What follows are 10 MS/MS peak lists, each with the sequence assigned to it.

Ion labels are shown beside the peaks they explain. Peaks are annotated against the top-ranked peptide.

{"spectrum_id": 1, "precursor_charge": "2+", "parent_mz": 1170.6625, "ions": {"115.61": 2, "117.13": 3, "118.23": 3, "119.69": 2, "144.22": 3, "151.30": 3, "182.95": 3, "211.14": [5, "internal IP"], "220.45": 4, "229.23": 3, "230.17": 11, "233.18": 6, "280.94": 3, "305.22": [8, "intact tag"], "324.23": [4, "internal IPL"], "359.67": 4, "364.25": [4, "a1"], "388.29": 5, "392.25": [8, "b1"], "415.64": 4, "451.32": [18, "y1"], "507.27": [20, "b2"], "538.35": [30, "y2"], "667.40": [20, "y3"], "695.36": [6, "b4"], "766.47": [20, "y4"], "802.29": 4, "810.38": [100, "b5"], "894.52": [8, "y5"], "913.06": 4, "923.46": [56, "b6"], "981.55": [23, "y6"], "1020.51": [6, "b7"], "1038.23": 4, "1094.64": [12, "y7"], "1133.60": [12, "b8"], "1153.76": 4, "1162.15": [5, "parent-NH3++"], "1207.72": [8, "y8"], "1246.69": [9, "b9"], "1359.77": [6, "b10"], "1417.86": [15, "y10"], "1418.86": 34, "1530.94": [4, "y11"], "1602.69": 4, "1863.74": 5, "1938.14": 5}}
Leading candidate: (+304.21)-SDTSDIPLLLSQVESK(+304.21)
How sure: confident, 99%
Also possible: none in contention
Formula: C90[13C]14H176N20[15N]4O35
Monoisotopic mass: 2339.3081 Da
Mass error: +1.0 ppm

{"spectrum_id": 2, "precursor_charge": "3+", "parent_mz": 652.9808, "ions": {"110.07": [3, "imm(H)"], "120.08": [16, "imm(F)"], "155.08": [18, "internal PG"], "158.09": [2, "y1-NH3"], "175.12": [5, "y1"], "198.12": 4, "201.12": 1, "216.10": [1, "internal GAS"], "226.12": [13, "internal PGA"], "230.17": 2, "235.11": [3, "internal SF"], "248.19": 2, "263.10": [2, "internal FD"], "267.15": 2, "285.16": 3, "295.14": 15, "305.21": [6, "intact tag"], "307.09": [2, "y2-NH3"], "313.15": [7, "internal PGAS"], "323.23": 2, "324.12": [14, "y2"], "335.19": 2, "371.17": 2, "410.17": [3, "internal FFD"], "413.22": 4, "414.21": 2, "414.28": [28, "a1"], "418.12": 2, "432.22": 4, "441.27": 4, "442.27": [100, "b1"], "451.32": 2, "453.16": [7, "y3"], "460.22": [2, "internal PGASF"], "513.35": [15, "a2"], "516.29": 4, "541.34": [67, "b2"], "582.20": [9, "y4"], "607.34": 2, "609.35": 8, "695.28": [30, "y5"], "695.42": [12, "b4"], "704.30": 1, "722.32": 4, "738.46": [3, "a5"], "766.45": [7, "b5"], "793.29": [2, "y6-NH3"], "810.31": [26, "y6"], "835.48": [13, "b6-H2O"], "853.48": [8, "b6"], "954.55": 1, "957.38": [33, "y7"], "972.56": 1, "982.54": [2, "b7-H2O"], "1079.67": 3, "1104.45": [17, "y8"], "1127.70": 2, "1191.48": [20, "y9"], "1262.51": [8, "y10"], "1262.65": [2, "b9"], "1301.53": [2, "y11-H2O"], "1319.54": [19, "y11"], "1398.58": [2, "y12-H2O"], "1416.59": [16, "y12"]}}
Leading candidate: [+304.2071]-HVPGASFFDIEEC[+45.9877]R
How sure: fairly confident, 90%
Also possible: none in contention

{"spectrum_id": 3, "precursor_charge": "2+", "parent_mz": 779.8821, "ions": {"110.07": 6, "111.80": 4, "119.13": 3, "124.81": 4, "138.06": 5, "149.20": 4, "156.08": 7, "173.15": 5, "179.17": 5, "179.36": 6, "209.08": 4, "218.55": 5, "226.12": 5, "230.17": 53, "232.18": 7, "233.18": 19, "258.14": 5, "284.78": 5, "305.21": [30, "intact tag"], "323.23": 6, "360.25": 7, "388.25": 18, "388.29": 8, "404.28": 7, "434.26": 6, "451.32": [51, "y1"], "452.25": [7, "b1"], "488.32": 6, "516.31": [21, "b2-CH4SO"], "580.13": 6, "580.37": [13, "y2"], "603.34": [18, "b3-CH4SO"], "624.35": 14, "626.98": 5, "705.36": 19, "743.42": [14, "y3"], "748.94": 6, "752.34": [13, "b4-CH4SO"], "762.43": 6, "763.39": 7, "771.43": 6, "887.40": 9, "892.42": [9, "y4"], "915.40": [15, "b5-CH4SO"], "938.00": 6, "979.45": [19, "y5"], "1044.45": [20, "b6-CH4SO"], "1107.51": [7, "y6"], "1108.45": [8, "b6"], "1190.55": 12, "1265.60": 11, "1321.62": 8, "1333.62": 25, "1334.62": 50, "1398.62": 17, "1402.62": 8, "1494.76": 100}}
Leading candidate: [+304.2071]-M[+15.9949]QSC[+45.9877]YEK[+304.2071]
How sure: fairly confident, 90%
Also possible: none in contention

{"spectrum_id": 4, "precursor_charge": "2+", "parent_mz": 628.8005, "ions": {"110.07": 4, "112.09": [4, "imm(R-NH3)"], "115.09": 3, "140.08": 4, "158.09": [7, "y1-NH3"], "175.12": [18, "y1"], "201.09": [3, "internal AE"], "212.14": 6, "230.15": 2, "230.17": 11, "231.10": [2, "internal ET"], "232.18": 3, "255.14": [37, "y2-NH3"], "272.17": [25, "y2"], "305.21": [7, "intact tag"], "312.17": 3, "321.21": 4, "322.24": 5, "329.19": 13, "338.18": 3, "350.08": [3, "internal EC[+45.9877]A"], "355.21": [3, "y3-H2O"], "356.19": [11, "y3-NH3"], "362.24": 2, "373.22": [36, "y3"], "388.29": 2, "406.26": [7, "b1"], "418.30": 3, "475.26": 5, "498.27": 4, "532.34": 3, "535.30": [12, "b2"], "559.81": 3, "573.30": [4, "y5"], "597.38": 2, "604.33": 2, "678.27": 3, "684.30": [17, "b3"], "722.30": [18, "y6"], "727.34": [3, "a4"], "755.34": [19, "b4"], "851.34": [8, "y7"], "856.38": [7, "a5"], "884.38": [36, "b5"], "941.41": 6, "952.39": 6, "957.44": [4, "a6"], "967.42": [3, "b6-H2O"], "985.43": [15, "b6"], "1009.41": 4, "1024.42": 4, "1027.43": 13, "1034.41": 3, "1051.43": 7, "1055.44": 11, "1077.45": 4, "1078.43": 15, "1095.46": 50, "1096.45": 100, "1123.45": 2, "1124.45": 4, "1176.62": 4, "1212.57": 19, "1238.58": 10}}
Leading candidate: [+304.2071]-TEC[+45.9877]AETPR
How sure: fairly confident, 90%
Also possible: none in contention

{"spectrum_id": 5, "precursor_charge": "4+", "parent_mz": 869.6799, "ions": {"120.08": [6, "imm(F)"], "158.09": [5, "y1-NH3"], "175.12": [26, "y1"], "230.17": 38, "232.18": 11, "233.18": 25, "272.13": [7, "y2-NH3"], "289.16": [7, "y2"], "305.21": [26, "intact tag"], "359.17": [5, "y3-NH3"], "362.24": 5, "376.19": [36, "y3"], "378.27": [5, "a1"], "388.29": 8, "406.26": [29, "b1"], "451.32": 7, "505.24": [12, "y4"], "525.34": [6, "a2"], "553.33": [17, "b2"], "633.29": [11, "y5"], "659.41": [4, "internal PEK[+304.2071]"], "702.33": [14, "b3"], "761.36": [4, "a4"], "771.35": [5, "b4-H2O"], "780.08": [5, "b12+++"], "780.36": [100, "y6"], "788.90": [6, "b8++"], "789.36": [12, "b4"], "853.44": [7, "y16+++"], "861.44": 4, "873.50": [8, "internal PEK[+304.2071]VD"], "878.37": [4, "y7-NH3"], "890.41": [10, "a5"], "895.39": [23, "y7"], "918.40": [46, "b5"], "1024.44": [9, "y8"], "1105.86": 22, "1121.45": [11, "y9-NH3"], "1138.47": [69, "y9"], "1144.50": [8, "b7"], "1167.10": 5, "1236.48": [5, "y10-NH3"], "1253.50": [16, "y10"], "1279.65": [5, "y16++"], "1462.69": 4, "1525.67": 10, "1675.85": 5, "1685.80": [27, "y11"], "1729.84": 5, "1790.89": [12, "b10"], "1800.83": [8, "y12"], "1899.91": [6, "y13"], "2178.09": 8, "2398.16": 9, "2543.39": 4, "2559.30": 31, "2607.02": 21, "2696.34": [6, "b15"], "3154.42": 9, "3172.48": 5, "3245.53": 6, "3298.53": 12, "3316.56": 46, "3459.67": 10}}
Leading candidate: [+304.2071]-TFC[+45.9877]SEPEK[+304.2071]VDK[+304.2071]DNEDFQESNR
How sure: fairly confident, 90%
Also possible: none in contention

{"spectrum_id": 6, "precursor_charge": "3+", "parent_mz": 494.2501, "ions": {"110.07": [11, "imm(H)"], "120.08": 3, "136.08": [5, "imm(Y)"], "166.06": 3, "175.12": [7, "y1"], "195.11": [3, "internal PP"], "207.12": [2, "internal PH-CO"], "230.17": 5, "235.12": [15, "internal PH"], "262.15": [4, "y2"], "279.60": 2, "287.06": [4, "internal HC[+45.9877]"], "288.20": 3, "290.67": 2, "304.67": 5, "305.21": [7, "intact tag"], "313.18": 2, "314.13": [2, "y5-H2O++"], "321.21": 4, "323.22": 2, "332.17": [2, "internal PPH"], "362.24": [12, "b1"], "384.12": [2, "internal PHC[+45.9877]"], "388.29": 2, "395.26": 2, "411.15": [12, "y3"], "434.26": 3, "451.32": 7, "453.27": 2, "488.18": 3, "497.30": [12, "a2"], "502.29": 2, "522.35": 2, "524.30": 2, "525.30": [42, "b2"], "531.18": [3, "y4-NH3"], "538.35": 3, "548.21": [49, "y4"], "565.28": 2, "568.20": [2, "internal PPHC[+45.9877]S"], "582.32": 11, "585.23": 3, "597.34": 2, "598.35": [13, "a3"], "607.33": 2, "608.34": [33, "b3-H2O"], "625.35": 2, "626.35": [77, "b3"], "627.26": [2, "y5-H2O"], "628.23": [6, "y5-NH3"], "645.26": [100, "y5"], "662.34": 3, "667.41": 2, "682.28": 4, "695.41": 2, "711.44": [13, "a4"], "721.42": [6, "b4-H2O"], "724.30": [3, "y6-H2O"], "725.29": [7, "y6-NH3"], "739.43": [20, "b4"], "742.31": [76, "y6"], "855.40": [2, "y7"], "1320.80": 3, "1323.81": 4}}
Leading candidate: [+304.2071]-GYTLPPHC[+45.9877]SR
How sure: fairly confident, 90%
Also possible: none in contention

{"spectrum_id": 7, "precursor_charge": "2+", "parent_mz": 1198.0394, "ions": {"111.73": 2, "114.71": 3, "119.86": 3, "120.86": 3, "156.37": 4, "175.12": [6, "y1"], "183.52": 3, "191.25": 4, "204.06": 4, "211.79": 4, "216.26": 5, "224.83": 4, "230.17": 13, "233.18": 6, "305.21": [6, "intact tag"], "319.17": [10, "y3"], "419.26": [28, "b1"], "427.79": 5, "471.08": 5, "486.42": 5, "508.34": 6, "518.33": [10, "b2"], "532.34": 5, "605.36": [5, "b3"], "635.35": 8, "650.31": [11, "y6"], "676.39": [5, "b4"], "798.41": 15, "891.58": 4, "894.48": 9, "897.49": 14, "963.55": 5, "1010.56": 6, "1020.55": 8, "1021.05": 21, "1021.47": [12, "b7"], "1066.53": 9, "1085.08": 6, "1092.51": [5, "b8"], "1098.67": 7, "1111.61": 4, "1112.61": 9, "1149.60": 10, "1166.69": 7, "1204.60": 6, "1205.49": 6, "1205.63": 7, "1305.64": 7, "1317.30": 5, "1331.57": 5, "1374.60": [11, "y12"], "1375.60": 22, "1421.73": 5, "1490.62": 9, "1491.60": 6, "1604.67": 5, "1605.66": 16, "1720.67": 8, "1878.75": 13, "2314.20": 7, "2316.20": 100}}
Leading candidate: [+304.2071]-NVSADDDAVYIC[+45.9877]ETTEGSR
How sure: fairly confident, 90%
Also possible: none in contention

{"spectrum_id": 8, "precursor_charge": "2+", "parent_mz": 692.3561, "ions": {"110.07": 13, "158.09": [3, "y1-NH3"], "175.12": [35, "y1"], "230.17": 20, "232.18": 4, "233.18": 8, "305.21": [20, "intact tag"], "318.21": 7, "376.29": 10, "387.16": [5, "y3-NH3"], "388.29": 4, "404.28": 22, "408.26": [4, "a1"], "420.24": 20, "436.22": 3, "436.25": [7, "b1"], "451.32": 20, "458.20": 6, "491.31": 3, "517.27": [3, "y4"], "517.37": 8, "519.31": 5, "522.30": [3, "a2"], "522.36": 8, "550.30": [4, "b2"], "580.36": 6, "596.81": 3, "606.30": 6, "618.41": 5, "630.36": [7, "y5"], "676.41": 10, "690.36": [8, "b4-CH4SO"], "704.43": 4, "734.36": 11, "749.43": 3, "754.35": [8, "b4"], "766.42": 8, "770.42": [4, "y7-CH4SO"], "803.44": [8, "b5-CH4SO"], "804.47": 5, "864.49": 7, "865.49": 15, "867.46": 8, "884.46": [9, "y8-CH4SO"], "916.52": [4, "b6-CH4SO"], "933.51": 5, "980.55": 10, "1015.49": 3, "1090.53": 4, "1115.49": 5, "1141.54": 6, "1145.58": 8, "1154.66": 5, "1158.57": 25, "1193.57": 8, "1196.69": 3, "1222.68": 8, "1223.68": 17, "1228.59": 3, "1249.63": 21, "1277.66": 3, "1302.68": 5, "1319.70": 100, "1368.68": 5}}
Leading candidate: (+304.21)-MNGM(+15.99)LLNDR
How sure: fairly confident, 90%
Also possible: none in contention
Formula: C50[13C]7H99N15[15N]2O18S2
Monoisotopic mass: 1382.6971 Da
Mass error: +0.4 ppm

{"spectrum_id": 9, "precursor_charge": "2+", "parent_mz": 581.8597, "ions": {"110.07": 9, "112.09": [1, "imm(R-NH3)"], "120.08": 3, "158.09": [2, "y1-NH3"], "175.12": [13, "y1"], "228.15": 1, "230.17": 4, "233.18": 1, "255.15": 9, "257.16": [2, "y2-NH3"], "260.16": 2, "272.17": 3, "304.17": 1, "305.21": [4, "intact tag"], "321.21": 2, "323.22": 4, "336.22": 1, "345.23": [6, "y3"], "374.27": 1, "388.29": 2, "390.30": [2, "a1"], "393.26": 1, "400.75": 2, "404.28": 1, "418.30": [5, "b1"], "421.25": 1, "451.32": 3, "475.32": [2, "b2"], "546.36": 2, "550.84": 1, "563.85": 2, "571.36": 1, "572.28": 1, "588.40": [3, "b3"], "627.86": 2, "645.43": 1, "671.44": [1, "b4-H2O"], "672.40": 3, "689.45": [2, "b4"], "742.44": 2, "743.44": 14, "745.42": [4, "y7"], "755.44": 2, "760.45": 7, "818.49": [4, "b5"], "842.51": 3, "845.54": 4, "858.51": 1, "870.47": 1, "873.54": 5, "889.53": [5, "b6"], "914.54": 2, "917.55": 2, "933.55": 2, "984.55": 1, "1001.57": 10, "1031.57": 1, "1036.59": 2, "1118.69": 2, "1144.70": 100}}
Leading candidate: (+304.21)-LGLTEAVR
How sure: confident, 99%
Also possible: none in contention
Formula: C45[13C]7H92N12[15N]2O15
Monoisotopic mass: 1161.7042 Da
Mass error: +0.5 ppm

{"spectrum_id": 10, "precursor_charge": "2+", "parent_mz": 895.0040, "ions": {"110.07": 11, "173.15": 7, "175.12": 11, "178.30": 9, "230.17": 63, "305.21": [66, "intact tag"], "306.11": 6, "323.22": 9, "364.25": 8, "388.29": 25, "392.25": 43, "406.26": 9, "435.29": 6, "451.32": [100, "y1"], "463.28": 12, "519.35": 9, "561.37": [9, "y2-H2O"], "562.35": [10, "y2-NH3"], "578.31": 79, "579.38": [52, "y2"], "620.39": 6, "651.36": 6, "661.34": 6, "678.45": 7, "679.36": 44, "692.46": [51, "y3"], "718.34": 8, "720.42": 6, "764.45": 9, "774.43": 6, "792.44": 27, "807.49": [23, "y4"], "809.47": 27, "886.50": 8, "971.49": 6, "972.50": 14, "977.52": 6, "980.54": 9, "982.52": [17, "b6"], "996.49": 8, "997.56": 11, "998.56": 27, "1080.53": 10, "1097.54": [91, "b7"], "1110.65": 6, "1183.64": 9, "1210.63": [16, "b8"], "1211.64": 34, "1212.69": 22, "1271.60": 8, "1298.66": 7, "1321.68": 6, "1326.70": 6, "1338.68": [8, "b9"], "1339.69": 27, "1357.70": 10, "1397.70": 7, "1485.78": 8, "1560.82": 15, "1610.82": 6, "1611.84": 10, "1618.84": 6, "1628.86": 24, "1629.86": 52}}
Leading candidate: (+304.21)-QFTSVDDLQK(+304.21)
How sure: fairly confident, 90%
Also possible: none in contention
Formula: C67[13C]14H131N15[15N]4O25
Monoisotopic mass: 1787.9915 Da
Mass error: +1.1 ppm

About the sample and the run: The sample was prepared from Mus musculus. The proteins underwent trypsin digestion. Instrument of acquisition: Orbitrap Fusion Lumos.